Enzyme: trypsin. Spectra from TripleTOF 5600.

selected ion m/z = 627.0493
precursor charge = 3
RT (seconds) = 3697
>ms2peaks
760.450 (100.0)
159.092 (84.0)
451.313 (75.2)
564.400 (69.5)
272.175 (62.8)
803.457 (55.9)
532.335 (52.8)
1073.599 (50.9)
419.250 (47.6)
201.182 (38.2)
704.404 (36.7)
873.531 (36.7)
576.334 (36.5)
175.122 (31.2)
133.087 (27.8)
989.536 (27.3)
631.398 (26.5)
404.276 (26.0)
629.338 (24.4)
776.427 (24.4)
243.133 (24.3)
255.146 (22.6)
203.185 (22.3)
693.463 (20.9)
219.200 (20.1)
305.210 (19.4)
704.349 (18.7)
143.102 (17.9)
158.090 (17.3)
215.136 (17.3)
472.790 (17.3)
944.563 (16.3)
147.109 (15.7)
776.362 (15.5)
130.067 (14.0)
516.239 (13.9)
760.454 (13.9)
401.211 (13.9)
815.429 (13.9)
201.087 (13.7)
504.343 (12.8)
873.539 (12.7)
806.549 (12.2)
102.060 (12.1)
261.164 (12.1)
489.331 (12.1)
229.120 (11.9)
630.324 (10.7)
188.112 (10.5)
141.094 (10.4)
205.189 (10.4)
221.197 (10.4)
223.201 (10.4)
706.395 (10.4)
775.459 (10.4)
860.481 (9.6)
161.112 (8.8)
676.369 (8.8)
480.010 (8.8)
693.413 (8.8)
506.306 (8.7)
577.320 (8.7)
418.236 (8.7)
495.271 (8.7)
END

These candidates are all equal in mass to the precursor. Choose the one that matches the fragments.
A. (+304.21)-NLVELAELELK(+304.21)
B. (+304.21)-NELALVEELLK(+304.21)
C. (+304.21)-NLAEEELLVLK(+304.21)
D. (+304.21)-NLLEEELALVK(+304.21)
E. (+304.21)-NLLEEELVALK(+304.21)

Candidate A: (+304.21)-NLVELAELELK(+304.21). Matches (b and y ions) = 9 for A, 5 for B, 4 for C, 3 for D and 4 for E.

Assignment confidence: 0.99
Peak identities:
305.210: tag ion
419.250: b1
451.313: y1
504.343: a2
532.335: b2
564.400: y2
631.398: b3
760.450: b4
873.531: b5
944.563: b6
1073.599: b7